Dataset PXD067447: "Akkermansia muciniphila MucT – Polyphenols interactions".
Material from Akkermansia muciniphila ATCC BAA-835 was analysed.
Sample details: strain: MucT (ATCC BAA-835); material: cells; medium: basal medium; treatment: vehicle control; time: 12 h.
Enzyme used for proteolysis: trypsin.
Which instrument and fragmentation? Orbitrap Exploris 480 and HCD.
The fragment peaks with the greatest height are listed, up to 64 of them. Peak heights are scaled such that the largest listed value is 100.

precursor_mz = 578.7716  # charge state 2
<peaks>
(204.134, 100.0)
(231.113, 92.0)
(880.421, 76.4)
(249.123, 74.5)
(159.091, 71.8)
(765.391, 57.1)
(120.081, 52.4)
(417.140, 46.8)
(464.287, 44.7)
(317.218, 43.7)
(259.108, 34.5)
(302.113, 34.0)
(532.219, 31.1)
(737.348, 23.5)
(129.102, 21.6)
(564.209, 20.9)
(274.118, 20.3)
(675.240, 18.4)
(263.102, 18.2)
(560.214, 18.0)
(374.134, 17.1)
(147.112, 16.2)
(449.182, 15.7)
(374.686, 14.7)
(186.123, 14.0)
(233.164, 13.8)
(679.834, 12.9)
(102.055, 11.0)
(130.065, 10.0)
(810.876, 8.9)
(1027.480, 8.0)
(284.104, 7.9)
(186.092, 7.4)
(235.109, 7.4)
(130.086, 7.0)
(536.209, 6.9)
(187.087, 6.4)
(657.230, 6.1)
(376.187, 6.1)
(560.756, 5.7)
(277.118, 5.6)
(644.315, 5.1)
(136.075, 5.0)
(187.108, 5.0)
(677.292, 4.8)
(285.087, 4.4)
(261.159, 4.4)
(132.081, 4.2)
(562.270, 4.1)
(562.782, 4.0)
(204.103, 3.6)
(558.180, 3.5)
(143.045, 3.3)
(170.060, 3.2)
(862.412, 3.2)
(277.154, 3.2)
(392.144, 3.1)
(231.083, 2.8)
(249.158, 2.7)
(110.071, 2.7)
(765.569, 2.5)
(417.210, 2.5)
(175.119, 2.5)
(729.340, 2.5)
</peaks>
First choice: EFDWDFIGK
Probability correct: 99%
Competing matches: none close
PTMs: none
Molecular formula: C56H73N11O16
Calculated mass: 1155.5237 Da
Precursor mass error: +4.3 ppm
Explained intensity: 76%
Backbone bonds with an ion: 7 of 8
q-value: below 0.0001
Protein's organism: Akkermansia muciniphila
Fragment matches:
147.11: y_1
204.13: y_2
317.22: y_3
464.29: y_4
765.39: y_6
880.42: y_7
1027.48: y_8
277.12: b_2
392.14: b_3
129.10: y_1-H2O
130.09: y_1-NH3
186.12: y_2-H2O
187.11: y_2-NH3
374.69: y_6-NH3^2+
862.41: y_7-H2O
259.11: b_2-H2O
374.13: b_3-H2O
560.21: b_4-H2O
675.24: b_5-H2O
102.06: a_1
249.12: a_2
233.16: internal FI-CO
235.11: internal FD-CO
261.16: internal FI
263.10: internal FD
274.12: internal DW-CO
302.11: internal DW
376.19: internal DFI
417.14: internal DWD
449.18: internal FDW
564.21: internal FDWD
120.08: F immonium
159.09: W immonium